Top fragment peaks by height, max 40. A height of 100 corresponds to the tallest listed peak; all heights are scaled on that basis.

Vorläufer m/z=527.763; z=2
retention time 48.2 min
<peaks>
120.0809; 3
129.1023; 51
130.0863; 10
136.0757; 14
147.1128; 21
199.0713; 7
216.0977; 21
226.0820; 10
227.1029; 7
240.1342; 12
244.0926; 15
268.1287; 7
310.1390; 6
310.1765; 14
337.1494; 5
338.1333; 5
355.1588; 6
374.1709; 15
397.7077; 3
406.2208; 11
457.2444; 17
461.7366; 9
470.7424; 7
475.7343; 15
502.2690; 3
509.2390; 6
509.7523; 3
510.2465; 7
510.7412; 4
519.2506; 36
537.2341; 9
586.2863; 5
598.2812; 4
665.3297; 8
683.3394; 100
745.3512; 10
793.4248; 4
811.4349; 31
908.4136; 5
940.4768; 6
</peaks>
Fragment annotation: {"147.11": "y1", "310.18": "y2", "457.24": "y3", "586.29": "y4", "683.34": "y5", "811.43": "y6", "406.22": "y6^2", "940.48": "y7", "470.74": "y7^2", "244.09": "b2", "598.28": "b5", "745.35": "b6", "908.41": "b7", "129.10": "y1-18", "130.09": "y1-17", "665.33": "y5-18", "793.42": "y6-18", "397.71": "y6-17^2", "461.74": "y7-18^2", "226.08": "b2-18", "355.16": "b3-17", "216.10": "a2", "519.25": "parent-17^2", "227.10": "internal-PE", "374.17": "internal-PEF", "502.27": "internal-KPEF", "537.23": "internal-PEFY", "120.08": "immonium F", "136.08": "immonium Y"}
Sequence: NEKPEFYK, 99%
Modified residues: none
Elemental formula: C49H71N11O15
Monoisotopic mass: 1053.5131 Da
Bond coverage: 7 of 7
Residues whose order the peaks leave open: none

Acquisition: The sample: run type: standard. Ions fragmented via HCD. The peptides are synthetic standards.